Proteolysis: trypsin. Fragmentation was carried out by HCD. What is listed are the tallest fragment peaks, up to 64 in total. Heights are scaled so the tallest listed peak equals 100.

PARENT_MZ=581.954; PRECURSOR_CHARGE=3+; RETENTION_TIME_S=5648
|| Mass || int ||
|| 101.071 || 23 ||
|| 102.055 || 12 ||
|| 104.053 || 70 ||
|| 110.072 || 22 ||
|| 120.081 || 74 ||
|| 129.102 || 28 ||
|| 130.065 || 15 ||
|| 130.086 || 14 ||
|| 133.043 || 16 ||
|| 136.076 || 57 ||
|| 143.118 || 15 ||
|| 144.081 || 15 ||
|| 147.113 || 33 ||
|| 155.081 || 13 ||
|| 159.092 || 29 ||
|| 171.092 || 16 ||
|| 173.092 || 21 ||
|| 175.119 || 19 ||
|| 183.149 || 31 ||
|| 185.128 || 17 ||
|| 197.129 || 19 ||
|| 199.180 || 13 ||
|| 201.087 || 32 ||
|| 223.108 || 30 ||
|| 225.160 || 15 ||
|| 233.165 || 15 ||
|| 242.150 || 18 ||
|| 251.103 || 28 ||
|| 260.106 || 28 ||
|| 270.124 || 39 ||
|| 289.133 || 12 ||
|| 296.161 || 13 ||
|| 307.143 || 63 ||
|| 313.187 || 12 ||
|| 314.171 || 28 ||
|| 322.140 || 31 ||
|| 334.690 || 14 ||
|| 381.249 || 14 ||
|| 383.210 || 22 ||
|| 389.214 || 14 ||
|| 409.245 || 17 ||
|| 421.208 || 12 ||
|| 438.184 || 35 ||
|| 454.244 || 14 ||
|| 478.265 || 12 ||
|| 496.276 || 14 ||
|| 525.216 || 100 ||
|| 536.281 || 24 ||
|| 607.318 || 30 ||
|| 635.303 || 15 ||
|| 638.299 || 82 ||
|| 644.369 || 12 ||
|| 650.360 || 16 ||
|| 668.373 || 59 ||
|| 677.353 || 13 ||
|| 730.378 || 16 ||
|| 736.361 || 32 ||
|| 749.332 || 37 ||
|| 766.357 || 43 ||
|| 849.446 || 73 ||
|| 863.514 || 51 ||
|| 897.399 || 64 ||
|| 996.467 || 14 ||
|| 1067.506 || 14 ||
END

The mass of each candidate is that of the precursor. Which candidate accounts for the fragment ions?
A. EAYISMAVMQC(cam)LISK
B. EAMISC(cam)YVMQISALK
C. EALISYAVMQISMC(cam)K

Answer: C
Matched b and y ions stand at 4 for A, 2 for B and 12 for C.

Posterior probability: 99%
Annotated peaks: 101.071 -> imm(Q) | 102.055 -> a_1 | 104.053 -> imm(M) | 129.102 -> y_1-H2O | 130.086 -> y_1-NH3 | 133.043 -> imm(C(cam)) | 136.076 -> imm(Y) | 147.113 -> y_1 | 173.092 -> a_2 | 185.128 -> internal-AL | 201.087 -> b_2 | 223.108 -> internal-SY-CO | 242.150 -> internal-QI | 251.103 -> internal-SY | 260.106 -> internal-MQ | 289.133 -> y_2-H2O | 296.161 -> b_3-H2O | 307.143 -> y_2 | 314.171 -> b_3 | 322.140 -> internal-SYA | 409.245 -> b_4-H2O | 421.208 -> internal-SYAV | 438.184 -> y_3 | 496.276 -> b_5-H2O | 525.216 -> y_4 | 638.299 -> y_5 | 677.353 -> b_6 | 730.378 -> b_7-H2O | 749.332 -> y_6-NH3 | 766.357 -> y_6 | 897.399 -> y_7 | 996.467 -> y_8 | 1067.506 -> y_9